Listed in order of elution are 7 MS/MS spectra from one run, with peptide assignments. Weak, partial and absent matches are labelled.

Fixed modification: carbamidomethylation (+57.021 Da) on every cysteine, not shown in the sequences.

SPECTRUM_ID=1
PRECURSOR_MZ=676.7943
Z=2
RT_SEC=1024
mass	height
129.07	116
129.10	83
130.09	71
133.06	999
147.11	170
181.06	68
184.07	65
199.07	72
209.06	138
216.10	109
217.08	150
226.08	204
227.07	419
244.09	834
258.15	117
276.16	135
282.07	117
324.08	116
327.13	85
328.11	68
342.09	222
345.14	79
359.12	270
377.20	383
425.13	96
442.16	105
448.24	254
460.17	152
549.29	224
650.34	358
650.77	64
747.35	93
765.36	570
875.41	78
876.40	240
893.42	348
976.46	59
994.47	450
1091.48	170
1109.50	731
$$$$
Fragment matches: nothing assigned
Peptide candidates: no reliable match

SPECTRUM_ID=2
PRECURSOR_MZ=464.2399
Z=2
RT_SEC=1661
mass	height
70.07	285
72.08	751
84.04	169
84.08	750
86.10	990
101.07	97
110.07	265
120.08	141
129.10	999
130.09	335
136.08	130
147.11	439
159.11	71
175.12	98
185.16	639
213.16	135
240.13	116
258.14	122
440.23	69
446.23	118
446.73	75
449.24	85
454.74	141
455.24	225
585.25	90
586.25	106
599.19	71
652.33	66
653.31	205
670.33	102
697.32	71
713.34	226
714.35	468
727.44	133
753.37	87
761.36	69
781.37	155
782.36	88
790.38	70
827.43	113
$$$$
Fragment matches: nothing assigned
Peptide candidates: no peptide assigned

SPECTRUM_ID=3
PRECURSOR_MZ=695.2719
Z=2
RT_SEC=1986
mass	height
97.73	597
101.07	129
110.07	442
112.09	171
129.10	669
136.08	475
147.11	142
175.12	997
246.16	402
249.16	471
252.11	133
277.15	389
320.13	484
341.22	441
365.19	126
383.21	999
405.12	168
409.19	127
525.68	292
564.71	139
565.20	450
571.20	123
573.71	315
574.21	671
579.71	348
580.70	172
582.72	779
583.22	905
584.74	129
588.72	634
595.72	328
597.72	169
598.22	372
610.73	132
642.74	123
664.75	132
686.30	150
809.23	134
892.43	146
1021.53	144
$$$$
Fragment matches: nothing assigned
Peptide candidates: no reliable match

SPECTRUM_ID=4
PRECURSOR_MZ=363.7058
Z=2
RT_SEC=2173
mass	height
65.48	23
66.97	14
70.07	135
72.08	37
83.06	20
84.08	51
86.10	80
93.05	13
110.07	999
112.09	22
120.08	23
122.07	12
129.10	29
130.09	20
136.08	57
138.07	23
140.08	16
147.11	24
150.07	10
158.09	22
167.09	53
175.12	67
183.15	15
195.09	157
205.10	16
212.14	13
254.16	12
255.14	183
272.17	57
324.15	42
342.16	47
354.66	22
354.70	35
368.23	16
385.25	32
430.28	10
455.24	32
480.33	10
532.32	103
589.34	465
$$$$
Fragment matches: nothing assigned
Peptide candidates: unassigned

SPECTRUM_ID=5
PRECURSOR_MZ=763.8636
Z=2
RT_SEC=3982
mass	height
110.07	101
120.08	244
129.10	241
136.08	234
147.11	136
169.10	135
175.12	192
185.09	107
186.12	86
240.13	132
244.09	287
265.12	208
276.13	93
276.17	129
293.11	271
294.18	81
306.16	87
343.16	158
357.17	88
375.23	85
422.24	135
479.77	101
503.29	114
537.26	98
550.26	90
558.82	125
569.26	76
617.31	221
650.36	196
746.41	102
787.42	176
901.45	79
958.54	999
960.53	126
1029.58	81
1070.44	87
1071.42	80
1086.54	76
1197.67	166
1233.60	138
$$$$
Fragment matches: nothing assigned
Peptide candidates: no confident match

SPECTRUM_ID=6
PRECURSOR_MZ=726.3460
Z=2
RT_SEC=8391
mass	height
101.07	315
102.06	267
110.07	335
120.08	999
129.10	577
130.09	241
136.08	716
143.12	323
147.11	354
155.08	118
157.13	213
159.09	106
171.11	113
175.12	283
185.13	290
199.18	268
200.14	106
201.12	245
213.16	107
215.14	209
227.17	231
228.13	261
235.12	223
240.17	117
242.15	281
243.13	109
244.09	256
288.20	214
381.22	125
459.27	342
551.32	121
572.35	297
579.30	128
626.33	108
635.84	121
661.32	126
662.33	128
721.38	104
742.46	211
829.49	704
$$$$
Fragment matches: nothing assigned
Peptide candidates: unidentified

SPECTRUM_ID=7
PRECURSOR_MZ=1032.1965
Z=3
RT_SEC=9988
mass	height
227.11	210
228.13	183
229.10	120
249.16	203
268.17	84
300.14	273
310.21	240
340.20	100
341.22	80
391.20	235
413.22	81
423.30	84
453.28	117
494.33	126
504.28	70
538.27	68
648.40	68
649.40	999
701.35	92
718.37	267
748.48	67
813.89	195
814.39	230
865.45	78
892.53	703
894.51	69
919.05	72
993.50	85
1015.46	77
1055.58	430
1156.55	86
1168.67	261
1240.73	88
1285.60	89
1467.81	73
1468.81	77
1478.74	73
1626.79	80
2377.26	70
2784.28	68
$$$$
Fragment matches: nothing assigned
Peptide candidates: unknown

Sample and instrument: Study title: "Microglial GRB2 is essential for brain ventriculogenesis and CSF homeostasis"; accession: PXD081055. The sample was sourced from Mus musculus. Experimental condition: material: whole brain; genotype: microglia-specific Grb2 knockout (Cx3cr1-Cre Grb2 fl/fl); health: hydrocephalus. Proteolysis: trypsin. Instrument = Q Exactive Plus; fragmentation = HCD.